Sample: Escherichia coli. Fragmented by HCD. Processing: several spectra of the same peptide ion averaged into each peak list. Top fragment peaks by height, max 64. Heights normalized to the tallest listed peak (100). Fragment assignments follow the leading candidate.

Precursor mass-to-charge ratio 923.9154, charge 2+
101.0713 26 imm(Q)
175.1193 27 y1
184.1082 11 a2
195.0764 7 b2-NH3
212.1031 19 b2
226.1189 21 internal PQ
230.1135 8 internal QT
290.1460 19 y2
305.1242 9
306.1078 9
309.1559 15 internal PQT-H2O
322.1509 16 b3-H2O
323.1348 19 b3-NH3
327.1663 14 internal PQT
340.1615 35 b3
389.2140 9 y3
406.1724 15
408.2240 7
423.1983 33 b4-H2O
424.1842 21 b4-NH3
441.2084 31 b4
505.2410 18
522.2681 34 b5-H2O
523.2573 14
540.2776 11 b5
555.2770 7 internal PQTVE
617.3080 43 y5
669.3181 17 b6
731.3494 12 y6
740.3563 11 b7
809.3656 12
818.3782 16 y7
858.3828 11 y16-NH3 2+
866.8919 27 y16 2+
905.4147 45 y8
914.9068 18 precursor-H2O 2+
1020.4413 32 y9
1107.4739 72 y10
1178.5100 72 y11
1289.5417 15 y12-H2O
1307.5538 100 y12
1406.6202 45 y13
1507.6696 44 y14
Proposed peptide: NPQTVEASDSSNPMVDR (confidence 99%)
Modified residues: none
Elemental formula: C73H119N23O31S
Calculated monoisotopic mass: 1845.8163 Da
Intensity explained: 92%
Bond coverage: 15 of 16